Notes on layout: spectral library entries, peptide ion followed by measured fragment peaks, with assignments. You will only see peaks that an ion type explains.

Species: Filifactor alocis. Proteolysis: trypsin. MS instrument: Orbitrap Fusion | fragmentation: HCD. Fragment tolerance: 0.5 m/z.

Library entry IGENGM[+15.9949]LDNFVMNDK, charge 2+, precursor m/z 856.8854
507.2; 1.000 y4
376.1; 0.712 y3
1095.4; 0.705 y9
982.4; 0.635 y8
606.3; 0.463 y5
753.4; 0.443 y6
983.3; 0.439 y8 M+1
1096.4; 0.396 y9 M+1
262.1; 0.381 y2
867.4; 0.377 y7
848.1; 0.352 precursor-H2O++
171.1; 0.336 b2
731.4; 0.255 b7
508.2; 0.230 y4 M+1
147.1; 0.214 y1
1299.5; 0.212 y11
359.1; 0.207 y3-NH3
377.3; 0.202 y3 M+1
1413.5; 0.178 y12
607.3; 0.174 y5 M+1
601.3; 0.161 b6-NH3
1090.4; 0.149 b10-NH3
707.6; 0.146 y12++
1091.2; 0.131 b10-NH3 M+1
1242.5; 0.128 y10
490.2; 0.127 y4-NH3
414.2; 0.126 b4
244.1; 0.122 y2-H2O
P(correct): 99%

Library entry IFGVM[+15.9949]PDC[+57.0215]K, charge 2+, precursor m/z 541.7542
233.1; 1.000 a2
519.0; 0.701 y4
822.3; 0.632 y7
307.1; 0.458 y2
758.3; 0.428 b7-H2O
823.4; 0.376 y7 M+1
969.4; 0.314 y8
261.1; 0.273 b2
318.2; 0.226 b3
759.4; 0.193 b7-H2O M+1
147.1; 0.164 y1
P(correct): 98%

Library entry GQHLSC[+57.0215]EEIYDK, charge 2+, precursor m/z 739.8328
647.5; 1.000 y10++
1043.2; 0.816 y8
323.1; 0.544 b3
1156.4; 0.495 y9
425.2; 0.446 y3
1044.4; 0.393 y8 M+1
262.0; 0.322 y2
305.1; 0.283 b3-H2O
1157.4; 0.275 y9 M+1
941.3; 0.273 b8
436.2; 0.272 b4
1054.3; 0.219 b9
147.1; 0.200 y1
1293.5; 0.158 y10
956.3; 0.156 y7
1294.5; 0.121 y10 M+1
169.1; 0.107 b2-NH3
538.2; 0.106 y4
408.2; 0.098 a4
1217.5; 0.079 b10
523.3; 0.078 b5
186.0; 0.071 b2
957.4; 0.068 y7 M+1
506.1; 0.064 b5-NH3
1055.3; 0.063 b9 M+1
505.3; 0.061 b5-H2O
667.3; 0.059 y5
1218.4; 0.055 b10 M+1
426.2; 0.053 y3 M+1
1332.4; 0.052 b11
942.3; 0.048 b8 M+1
812.2; 0.041 b7
539.1; 0.040 y4 M+1
1037.4; 0.037 b9-NH3
796.4; 0.035 y6
1333.3; 0.035 b11 M+1
P(correct): 99%